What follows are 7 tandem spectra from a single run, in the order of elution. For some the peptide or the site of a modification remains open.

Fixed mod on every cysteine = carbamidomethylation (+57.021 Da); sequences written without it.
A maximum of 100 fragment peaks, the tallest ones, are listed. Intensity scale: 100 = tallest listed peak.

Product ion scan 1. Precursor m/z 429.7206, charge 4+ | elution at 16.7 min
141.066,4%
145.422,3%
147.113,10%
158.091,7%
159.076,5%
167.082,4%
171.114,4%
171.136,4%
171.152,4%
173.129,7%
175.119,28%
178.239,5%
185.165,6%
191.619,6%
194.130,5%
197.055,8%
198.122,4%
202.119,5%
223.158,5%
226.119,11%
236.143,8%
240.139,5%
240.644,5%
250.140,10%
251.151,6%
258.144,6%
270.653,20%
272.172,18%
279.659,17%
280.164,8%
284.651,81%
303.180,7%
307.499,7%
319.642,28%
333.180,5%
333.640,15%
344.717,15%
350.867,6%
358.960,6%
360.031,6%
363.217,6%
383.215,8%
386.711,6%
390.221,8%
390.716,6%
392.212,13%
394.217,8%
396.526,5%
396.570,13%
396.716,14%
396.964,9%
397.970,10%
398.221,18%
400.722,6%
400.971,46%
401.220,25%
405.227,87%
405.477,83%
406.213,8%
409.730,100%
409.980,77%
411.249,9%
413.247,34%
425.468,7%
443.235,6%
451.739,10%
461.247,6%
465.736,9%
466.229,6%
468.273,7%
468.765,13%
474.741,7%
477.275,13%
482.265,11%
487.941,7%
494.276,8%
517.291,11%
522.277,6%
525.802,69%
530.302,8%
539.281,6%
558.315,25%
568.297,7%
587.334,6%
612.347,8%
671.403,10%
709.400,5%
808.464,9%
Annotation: 175.119 = y(1) +R, 272.172 = y(2) +P, 344.717 = y(5)^2 +LFR, 413.247 = y(6)^2 +H, 477.275 = y(7)^2 +Q, 525.802 = y(8)^2 +P, 350.867 = y(8)^3, 250.140 = b(4)^2, 333.640 = b(5)^2 +S(ph), 158.091 = y(1)-17, 411.249 = y(3)-17, 558.315 = y(4)-17, 279.659 = y(4)-17^2, 671.403 = y(5)-17, 808.464 = y(6)-17, 468.765 = y(7)-17^2, 517.291 = y(8)-17^2, 568.297 = b(5)-98, 284.651 = b(5)-98^2, 333.180 = b(6)-98^2, 465.736 = b(8)-98^2, 522.277 = b(9)-98^2, 159.076 = a(2), 405.227 = prec-98^4, 425.468 = prec-17^4, 398.221 = int(HLF), 405.477 = prec-98^4 M+1
Leading candidate: GERRS(ph)PQHLFRPR
Assignment confidence: confident
Other candidates: -
Explained intensity: 48%; Bonds covered: 7 of 12

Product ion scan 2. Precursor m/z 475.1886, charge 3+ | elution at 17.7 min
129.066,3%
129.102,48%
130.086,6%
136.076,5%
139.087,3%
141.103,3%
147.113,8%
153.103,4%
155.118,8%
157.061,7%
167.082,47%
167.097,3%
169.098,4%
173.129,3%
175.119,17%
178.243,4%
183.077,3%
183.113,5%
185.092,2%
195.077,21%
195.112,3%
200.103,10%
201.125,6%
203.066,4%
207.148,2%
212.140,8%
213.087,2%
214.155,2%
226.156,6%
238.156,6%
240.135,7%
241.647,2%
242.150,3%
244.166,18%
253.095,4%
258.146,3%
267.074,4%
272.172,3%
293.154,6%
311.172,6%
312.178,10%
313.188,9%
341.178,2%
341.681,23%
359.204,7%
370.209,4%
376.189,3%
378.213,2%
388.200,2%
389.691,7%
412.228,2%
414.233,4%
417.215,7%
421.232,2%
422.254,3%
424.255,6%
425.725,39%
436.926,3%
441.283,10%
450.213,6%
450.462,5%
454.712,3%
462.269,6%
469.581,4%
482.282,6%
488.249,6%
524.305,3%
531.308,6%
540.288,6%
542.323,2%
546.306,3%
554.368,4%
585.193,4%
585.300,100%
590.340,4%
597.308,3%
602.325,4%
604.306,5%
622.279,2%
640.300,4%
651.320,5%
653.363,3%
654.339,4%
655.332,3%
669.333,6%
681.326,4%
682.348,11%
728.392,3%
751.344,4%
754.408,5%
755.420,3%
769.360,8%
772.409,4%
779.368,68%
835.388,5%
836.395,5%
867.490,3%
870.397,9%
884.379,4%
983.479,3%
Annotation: 175.119 = y(1) +R, 312.178 = y(2) +H, 482.282 = y(4) +GI, 241.647 = y(4)^2, 597.308 = y(5) +D, 654.339 = y(6) +G, 769.360 = y(7) +D, 884.379 = y(8) +D, 203.066 = b(2) +SD, 751.344 = y(7)-18
Leading candidate: SDGS(ph)LDDGDGIHR
Assignment confidence: likely
Other candidates: S(ph)DGSLDDGDGIHR (unlikely)

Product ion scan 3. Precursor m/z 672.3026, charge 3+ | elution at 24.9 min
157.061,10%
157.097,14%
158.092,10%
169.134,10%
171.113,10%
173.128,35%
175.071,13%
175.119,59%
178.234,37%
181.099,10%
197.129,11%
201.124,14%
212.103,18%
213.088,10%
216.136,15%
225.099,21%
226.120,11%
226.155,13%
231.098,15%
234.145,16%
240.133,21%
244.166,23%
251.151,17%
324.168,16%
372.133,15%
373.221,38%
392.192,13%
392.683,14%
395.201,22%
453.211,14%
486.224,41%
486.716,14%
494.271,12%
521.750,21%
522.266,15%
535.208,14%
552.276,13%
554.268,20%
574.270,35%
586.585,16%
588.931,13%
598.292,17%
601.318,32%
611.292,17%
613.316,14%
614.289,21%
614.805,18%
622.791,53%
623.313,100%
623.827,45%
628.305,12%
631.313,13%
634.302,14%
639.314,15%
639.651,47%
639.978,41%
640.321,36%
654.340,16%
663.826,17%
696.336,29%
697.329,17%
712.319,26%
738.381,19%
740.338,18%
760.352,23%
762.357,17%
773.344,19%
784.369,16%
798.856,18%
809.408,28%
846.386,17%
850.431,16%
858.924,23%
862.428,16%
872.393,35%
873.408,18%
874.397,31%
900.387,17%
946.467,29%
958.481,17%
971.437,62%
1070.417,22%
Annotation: 175.119 = y(1) +R, 373.221 = y(3) +PT, 535.208 = y(9)^2, 586.585 = y(15)^3, 171.113 = b(2) +GL, 395.201 = b(4) +SH, 494.271 = b(5) +V, 696.336 = b(7) +SD, 809.408 = b(8) +L, 946.467 = b(9) +H, 522.266 = b(10)^2 +P, 158.092 = y(1)-17, 760.352 = y(7)-98, 874.397 = y(8)-98, 971.437 = y(9)-98, 486.224 = y(9)-98^2, 611.292 = y(11)-98^2, 712.319 = y(13)-98^2, 240.133 = b(3)-18, 639.651 = prec-98^3, 324.168 = int(SHV), 372.133 = int(PNC), 453.211 = int(SDLH)
Leading candidate: GLSHVSDLHPNCTGS(ph)PTR
Assignment confidence: probable
Other candidates: GLSHVSDLHPNCT(ph)GSPTR (unlikely)
Explained intensity: 33%; Bonds covered: 10 of 17

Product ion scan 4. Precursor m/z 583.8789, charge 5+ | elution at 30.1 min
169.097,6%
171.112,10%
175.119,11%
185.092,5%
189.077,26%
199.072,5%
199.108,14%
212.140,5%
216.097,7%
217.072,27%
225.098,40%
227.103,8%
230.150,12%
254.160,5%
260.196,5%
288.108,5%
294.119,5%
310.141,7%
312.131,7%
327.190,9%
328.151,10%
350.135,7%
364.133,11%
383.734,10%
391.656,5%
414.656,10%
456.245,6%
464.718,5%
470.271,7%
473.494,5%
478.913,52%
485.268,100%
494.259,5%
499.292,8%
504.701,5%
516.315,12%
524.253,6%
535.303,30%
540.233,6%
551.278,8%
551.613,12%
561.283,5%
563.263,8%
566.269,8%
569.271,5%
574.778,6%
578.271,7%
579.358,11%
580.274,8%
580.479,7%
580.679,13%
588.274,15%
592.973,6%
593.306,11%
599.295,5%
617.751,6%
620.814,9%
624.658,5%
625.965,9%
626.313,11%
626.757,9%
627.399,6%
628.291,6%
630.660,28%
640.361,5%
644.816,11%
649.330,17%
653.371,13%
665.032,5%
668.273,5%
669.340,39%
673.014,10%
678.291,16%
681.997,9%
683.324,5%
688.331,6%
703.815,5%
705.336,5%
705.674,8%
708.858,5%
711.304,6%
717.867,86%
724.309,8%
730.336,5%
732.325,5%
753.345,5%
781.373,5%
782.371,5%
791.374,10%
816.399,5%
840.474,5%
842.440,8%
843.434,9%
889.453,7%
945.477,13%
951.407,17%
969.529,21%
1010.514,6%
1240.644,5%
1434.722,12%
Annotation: 260.196 = y(2) +IK, 516.315 = y(4) +QQ, 653.371 = y(5) +H, 327.190 = y(5)^2, 383.734 = y(6)^2 +L, 1010.514 = y(8) +DE, 620.814 = y(10)^2 +TE, 669.340 = y(11)^2 +P, 1434.722 = y(12) +P, 717.867 = y(12)^2, 478.913 = y(12)^3, 945.477 = y(16)^2, 630.660 = y(16)^3, 225.098 = b(2) +SH, 364.133 = b(6)^2, 414.656 = b(7)^2 +T, 626.757 = b(11)^2, 499.292 = y(4)-17, 561.283 = y(9)-18^2, 708.858 = y(12)-18^2, 294.119 = b(3)-98, 730.336 = b(7)-98, 464.718 = b(9)-98^2, 504.701 = b(9)-18^2, 617.751 = b(11)-18^2, 628.291 = b(12)-98^2, 668.273 = b(12)-18^2, 732.325 = b(13)-18^2, 580.274 = prec-18^5, 580.479 = prec-17^5, 310.141 = int(TPE-18), 328.151 = int(TPE), 456.245 = int(PETK), 540.233 = int(PPTED), 580.679 = prec-17^5 M+1
Leading candidate: SHS(ph)PTHTPTPETKPPTEDELHQQIK
Assignment confidence: possible
Other candidates: SHSPT(ph)HTPTPETKPPTEDELHQQIK (unlikely); SHSPTHT(ph)PTPETKPPTEDELHQQIK (unlikely)

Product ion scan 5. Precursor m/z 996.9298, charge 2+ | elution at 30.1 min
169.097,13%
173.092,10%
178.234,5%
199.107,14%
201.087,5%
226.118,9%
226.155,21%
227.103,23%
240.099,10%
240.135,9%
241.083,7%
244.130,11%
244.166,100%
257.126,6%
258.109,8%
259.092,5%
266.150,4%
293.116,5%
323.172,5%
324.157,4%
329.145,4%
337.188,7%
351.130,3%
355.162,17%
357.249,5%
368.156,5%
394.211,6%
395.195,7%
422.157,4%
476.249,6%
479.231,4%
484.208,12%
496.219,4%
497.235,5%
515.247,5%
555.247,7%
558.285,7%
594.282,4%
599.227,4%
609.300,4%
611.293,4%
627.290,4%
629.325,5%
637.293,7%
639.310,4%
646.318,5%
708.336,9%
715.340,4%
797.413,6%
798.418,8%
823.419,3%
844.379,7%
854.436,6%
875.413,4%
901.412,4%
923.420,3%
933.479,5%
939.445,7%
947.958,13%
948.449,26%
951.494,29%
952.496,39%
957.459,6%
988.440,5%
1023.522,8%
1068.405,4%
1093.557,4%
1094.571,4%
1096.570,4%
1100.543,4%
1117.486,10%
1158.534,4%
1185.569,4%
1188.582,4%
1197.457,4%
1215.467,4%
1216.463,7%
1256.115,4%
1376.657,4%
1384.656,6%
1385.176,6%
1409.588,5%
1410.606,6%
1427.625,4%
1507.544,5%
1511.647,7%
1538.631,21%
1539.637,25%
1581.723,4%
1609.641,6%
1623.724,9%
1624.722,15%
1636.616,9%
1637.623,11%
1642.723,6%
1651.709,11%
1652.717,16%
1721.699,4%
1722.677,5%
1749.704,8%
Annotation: 244.166 = y(2) +PK, 357.249 = y(3) +I, 173.092 = b(2) +TA, 646.318 = b(6), 1215.467 = b(11), 1507.544 = b(13) +YE, 1636.616 = b(14) +E, 1749.704 = b(15) +I, 226.155 = y(2)-18, 715.340 = b(7)-98, 844.379 = b(8)-98, 901.412 = b(9)-98, 988.440 = b(10)-98, 1068.405 = b(10)-18, 1117.486 = b(11)-98, 1197.457 = b(11)-18, 599.227 = b(11)-18^2, 1409.588 = b(13)-98, 1538.631 = b(14)-98, 1651.709 = b(15)-98, 1721.699 = a(15), 422.157 = int(EYE), 1539.637 = b(14)-98 M+1, 1637.623 = b(14) M+1, 1652.717 = b(15)-98 M+1
Leading candidate: TASETRS(ph)EGSEYEEIPK
Assignment confidence: probable
Other candidates: -
Explained intensity: 35%; Bonds covered: 6 of 16

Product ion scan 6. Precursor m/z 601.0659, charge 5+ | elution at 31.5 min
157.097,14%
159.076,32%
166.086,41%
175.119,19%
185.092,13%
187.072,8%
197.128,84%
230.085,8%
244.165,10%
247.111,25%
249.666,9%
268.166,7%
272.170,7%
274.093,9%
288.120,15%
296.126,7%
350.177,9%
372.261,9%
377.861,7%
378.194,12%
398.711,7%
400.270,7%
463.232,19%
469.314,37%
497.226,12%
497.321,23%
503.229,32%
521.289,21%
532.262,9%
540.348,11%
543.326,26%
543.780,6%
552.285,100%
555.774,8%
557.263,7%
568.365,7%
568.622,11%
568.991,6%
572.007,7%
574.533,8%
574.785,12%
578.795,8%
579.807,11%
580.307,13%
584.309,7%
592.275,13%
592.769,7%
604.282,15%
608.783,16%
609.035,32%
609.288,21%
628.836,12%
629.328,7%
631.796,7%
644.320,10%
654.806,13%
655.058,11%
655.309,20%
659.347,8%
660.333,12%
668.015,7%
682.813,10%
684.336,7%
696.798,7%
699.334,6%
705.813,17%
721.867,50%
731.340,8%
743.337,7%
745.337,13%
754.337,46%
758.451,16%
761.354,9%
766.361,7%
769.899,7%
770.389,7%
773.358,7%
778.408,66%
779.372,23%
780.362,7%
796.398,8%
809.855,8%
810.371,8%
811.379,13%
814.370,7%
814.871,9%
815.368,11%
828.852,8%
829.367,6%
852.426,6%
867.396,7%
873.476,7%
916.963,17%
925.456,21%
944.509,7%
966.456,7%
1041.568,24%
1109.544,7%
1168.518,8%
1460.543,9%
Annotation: 584.309 = y(5), 699.334 = y(6) +D, 350.177 = y(6)^2, 814.370 = y(7) +D, 1168.518 = y(20)^2, 159.076 = b(2) +TG, 288.120 = b(3) +E, 705.813 = y(13)-98^2, 754.337 = y(14)-98^2
Leading candidate: TGEPSPPHDVLHEPPDTVS(ph)DDDKDHGK
Assignment confidence: possible
Other candidates: TGEPSPPHDVLHEPPDT(ph)VSDDDKDHGK (unlikely)
Likely interfering peptide: VM(ox)LGETNPADSKPGTIR, 3+, precursor 601.31. Ions: 175.119 = y(1), 247.111 = b(2), 543.326 = y(5), 758.451 = y(7), 761.354 = b(7), 873.476 = y(8), 1041.568 = y(10)

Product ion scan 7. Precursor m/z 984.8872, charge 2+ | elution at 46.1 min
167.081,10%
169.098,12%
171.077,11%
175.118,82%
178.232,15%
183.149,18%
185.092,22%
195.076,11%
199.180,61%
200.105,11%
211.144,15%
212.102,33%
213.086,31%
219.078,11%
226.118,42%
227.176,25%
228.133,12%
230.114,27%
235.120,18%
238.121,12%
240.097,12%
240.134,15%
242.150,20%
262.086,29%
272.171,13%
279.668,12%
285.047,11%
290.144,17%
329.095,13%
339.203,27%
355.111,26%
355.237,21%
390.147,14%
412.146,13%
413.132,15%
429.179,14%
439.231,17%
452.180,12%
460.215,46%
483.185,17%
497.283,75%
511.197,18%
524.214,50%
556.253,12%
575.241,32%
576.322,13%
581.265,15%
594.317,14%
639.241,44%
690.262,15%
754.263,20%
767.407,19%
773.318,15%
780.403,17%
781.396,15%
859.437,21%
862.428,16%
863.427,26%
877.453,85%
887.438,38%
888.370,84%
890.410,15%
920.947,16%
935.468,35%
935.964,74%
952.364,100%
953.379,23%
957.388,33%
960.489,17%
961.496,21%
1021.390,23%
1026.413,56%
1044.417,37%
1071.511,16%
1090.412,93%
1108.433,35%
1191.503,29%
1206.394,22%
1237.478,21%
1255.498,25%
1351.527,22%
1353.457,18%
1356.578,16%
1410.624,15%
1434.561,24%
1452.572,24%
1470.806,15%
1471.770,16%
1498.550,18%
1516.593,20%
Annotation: 175.118 = y(1) +R, 290.144 = y(2) +D, 524.214 = y(4) +SM(ox), 639.241 = y(5) +D, 754.263 = y(6) +D, 952.364 = y(8) +PT, 1206.394 = y(10) +SS(ph), 1353.457 = y(11) +F, 227.176 = b(2) +LL, 355.237 = b(3) +Q, 460.215 = y(4)-64, 575.241 = y(5)-64, 690.262 = y(6)-64, 888.370 = y(8)-64, 1021.390 = y(9)-98, 511.197 = y(9)-98^2, 1108.433 = y(10)-98, 1255.498 = y(11)-98, 199.180 = a(2)
Leading candidate: LLQTCFSS(ph)PTDDSM(ox)DR
Assignment confidence: probable
Other candidates: -
Explained intensity: 31%; Bonds covered: 10 of 15

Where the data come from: Source organism: Mus musculus. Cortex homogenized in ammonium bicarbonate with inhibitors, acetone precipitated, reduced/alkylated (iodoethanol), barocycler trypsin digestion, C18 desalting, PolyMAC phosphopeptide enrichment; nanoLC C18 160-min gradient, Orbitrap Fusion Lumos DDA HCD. The sample: strain: C57; material: sensorimotor cortex homogenate; treatment: monomeric alpha-synuclein (control); time: 3 months post-injection; extract: phosphopeptide enrichment (PolyMAC). Protease: trypsin. Measured on Orbitrap Fusion Lumos (HCD).